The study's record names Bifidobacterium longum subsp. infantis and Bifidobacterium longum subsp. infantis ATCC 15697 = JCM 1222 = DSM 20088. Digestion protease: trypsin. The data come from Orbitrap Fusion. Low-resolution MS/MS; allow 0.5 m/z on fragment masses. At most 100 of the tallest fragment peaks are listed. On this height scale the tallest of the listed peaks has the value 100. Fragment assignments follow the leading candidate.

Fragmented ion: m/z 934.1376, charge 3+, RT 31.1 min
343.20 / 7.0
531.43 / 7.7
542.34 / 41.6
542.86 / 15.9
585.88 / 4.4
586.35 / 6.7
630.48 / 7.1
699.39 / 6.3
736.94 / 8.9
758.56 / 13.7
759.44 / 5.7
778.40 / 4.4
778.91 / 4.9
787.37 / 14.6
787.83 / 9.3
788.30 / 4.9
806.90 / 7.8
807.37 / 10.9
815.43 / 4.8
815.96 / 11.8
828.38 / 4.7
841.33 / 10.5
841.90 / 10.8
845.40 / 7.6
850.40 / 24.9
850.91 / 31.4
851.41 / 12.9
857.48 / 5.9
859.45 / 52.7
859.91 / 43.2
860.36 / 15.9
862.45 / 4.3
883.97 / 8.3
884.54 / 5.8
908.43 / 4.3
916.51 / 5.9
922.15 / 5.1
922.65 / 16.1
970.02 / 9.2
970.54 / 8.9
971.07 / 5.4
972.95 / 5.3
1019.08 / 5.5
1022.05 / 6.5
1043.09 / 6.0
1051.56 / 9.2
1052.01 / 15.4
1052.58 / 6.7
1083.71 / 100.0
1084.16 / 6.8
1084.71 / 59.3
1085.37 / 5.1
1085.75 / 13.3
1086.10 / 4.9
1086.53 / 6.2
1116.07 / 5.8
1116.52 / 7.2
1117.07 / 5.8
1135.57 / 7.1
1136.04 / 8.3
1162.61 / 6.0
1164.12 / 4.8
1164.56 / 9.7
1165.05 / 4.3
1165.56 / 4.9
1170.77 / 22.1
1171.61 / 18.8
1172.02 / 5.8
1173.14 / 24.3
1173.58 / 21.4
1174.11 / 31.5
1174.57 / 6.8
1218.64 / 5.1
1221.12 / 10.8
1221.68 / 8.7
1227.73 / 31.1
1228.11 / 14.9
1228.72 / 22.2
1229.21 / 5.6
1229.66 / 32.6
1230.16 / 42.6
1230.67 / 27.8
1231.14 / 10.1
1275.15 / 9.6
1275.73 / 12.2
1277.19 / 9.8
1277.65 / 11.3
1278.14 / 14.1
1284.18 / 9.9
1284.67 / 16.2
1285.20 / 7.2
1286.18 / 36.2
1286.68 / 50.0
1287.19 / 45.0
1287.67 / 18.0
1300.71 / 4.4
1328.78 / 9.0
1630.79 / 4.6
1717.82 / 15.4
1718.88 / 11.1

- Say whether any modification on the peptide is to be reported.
  Nope.

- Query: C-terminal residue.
  K, that is, lysine.

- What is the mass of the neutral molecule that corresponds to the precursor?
  Computed: 2799.391 Da. Method: (m/z − 1.00728) × 3.

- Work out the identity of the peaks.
  531.43  y5
630.48  y6 +V
758.56  y7 +Q
857.48  y8 +V
1083.71  y10 +PE
1170.77  y11 +S
585.88  y11++
1227.73  y12 +G
1328.78  y13 +T
815.43  y16++ +EGD
883.97  y17++ +H
970.02  y19++ +AT
1052.01  y20++ +Y
1116.07  y21++ +E
1173.14  y22++ +N
1229.66  y23++ +I
1286.18  y24++ +I
343.20  b3 +TQI
699.39  b6 +INE
862.45  b7 +Y
1300.71  b11
736.94  b13++ +GD
787.37  b14++ +T
1630.79  b15 +G
1717.82  b16 +S
859.45  b16++
1022.05  b19++ +PEV
1086.10  b20++ +Q
1135.57  b21++ +V
1284.18  b24++ +ALL
1164.12  y22-H2O++
1277.19  y24-H2O++
845.40  b7-NH3
916.51  b8-NH3
778.40  b14-H2O++
850.40  b16-H2O++
1218.64  b23-H2O++
1275.15  b24-H2O++
542.34  y10++ or a5
759.44  y7 M+1
1718.88  b16 M+1

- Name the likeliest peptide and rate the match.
  TQIINEYATHEGDTGSPEVQVALLSK [almost certain]

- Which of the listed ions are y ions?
  y5, y6, y7, y8, y10, y11, y12, y13, y16, y17, y19, y20, y21, y22, y23 and y24.

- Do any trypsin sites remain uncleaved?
  No missed sites.

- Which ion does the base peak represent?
  The peak at m/z 1083.71 is y10: the last 10 residues (PEVQVALLSK), charge 1+.

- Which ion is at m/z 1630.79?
  The m/z 1630.79 peak is b15, meaning the first 15 residues (TQIINEYATHEGDTG), charge 1+.